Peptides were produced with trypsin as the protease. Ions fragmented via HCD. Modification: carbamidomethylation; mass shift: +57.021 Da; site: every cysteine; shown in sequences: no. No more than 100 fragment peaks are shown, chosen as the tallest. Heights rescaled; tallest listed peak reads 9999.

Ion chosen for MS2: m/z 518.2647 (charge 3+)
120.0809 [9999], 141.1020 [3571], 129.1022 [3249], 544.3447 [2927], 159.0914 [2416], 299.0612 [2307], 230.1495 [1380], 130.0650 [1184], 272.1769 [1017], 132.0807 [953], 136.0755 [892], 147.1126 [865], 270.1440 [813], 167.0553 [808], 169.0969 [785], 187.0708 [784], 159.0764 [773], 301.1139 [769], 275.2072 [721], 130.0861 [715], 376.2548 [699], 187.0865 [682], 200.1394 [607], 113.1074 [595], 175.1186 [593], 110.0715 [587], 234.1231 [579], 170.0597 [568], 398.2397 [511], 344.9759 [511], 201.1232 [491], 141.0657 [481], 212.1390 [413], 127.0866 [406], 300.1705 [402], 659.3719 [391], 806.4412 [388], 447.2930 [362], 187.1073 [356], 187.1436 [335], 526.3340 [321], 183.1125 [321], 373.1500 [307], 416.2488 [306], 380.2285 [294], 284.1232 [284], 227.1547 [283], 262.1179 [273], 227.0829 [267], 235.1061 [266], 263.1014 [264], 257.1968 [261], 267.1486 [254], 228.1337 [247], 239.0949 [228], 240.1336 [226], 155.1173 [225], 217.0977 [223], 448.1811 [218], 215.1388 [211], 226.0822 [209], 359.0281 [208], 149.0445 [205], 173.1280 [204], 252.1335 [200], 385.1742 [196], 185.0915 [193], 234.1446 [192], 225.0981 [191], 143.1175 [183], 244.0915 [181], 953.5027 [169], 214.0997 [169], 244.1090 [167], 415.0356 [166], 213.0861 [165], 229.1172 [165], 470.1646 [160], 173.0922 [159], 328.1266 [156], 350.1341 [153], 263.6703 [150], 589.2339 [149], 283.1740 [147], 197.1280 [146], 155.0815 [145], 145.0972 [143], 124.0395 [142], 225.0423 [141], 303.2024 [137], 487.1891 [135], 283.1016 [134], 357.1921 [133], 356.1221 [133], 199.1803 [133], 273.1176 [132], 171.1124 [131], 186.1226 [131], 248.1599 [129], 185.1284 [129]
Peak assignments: 147.1126 [y1 +K], 275.2072 [y2 +K], 376.2548 [y3 +T], 447.2930 [y4 +A], 544.3447 [y5 +P], 659.3719 [y6 +D], 806.4412 [y7 +F], 953.5027 [y8 +F], 300.1705 [b2 +LW], 357.1921 [b3 +G], 129.1022 [y1-H2O], 130.0861 [y1-NH3], 257.1968 [y2-H2O], 526.3340 [y5-H2O], 263.6703 [y5-H2O++], 272.1769 [a2], 252.1335 [internal PAT-H2O], 270.1440 [internal PAT], 283.1016 [internal GEN-H2O], 284.1232 [internal DPA], 301.1139 [internal GEN], 373.1500 [internal WGE], 385.1742 [internal DPAT], 398.2397 [internal PATK], 448.1811 [internal GENF], 120.0809 [F immonium], 159.0914 [W immonium]
Sequence: LWGENFFDPATKK - firm
Formula: C74H105N17O20
Monoisotopic mass: 1551.7722 Da
Precursor error: +0.1 ppm
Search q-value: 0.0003
Order not shown by the fragments: L1-W2, E4-N5